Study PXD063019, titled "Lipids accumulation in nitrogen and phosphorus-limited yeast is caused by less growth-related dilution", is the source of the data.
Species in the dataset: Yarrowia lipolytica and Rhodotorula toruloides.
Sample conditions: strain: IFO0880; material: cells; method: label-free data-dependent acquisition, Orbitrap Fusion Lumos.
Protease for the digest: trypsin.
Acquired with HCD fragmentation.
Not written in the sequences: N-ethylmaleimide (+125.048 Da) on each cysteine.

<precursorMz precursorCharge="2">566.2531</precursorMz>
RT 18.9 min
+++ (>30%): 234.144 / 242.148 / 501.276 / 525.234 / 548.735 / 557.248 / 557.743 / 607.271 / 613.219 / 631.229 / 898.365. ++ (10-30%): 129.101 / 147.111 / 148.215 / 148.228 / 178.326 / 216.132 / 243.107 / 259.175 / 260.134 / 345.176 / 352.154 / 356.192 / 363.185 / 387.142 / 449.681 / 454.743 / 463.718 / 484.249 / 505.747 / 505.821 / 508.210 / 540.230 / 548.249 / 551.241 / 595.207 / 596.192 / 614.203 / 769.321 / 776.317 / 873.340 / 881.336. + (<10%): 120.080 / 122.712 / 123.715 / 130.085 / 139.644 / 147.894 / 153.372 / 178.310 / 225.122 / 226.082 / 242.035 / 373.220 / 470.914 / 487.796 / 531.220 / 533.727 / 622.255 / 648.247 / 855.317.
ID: no reliable match